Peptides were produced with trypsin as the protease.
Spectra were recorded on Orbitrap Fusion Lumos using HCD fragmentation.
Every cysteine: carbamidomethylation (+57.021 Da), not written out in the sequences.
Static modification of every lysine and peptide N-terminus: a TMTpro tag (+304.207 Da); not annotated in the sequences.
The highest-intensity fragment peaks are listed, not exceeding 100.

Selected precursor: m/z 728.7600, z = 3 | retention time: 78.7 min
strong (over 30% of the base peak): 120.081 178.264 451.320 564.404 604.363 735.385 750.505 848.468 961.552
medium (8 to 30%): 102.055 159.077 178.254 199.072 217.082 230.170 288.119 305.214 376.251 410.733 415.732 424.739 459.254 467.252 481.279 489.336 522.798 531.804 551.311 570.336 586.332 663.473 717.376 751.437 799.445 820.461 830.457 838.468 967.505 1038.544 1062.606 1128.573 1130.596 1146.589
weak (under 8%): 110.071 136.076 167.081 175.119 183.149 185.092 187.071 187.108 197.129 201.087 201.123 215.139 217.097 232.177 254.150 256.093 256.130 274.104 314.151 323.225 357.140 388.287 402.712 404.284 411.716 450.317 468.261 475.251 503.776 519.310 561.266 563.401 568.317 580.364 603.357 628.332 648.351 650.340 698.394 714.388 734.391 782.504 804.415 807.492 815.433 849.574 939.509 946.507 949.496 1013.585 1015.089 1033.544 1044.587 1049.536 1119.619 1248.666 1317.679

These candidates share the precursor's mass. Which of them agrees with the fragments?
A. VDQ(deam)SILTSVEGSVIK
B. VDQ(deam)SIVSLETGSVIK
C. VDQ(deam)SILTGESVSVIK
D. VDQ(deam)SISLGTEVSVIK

Option C: VDQ(deam)SILTGESVSVIK. Totals of matched b and y ions: 11 for A, 9 for B, 14 for C and 10 for D.

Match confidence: high, 99%
Fragment annotation: imm(E) = 102.055 | internal GES-H2O = 256.093 | internal GES = 274.104 | internal TGE = 288.119 | cleaved tag = 305.214 | b1 = 404.284 | y1 = 451.320 | b2 = 519.310 | y2 = 564.404 | y9-H2O++ = 603.357 | b3 = 648.351 | y3 = 663.473 | b4-H2O = 717.376 | b4 = 735.385 | y4 = 750.505 | b5-H2O = 830.457 | b5 = 848.468 | y5 = 849.574 | b6 = 961.552 | b7-H2O = 1044.587 | b7 = 1062.606 | b8 = 1119.619 | b9 = 1248.666 | b10-H2O = 1317.679